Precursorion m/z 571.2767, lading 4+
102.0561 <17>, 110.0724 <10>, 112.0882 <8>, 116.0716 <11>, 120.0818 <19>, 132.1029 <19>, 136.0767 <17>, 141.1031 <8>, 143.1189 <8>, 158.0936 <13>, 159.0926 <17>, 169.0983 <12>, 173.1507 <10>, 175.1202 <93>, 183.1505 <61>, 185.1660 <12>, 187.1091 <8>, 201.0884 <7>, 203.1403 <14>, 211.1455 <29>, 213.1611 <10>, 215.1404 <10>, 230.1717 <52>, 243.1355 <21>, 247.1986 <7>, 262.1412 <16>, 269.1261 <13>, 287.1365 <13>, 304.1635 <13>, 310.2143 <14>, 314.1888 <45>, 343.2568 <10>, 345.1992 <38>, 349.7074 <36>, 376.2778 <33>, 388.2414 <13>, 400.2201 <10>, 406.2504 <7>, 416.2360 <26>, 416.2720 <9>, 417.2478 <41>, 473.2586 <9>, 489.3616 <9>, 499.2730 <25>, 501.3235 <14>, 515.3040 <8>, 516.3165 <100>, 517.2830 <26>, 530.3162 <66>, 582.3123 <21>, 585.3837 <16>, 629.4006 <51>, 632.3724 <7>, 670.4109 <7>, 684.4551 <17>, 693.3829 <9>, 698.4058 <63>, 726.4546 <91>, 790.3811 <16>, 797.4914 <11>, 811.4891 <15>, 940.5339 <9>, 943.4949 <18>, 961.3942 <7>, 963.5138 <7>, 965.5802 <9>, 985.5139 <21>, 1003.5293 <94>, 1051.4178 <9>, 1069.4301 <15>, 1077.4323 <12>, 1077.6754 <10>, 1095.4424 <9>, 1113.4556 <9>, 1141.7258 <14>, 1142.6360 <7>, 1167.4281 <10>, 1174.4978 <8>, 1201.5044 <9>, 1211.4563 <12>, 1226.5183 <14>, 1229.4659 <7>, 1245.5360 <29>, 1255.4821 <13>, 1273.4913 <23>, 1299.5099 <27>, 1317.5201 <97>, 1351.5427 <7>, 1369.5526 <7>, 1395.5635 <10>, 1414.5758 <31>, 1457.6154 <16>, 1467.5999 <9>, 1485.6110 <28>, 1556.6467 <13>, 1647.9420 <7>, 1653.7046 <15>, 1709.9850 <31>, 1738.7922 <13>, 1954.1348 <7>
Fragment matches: y1 at 175.1202, y2 at 304.1635, y3 at 417.2478, y4 at 516.3165, y5 at 629.4006, y6 at 726.4546, y7 at 797.4914, y9 at 965.5802, b1 at 345.1992, b2 at 416.2360, b3 at 517.2830, b6 at 790.3811, b10 at 1317.5201, b11 at 1414.5758, b12 at 1485.6110, b13 at 1556.6467, b14 at 1653.7046, y1-NH3 at 158.0936, y2-NH3 at 287.1365, y3-NH3 at 400.2201, b3-H2O at 499.2730, b10-H2O at 1299.5099, b12-H2O at 1467.5999, a2 at 388.2414, a12 at 1457.6154, int PIV at 310.2143, imm E at 102.0561, imm R-NH3 at 112.0882, cleaved tag at 230.1717
Proposed sequence: [+229.1629]-DATTGDTLC[+57.0215]DPAAPIVLER plus a calcium ion in place of two protons (+37.947 Da), site not determined
Probability: 0.90
Protein match: Elongation factor G (fusA, Q0K611)
Measured neutral mass: 2281.078 Da

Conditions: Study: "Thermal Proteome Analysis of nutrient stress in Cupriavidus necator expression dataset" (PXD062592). Species sampled: Cupriavidus necator H16. Sample details: strain: H16; material: cells. The peptides result from digestion with trypsin. Spectrometer: Q Exactive. Multiply charged fragments may be listed at their singly charged m/z, since the data were charge-deconvoluted.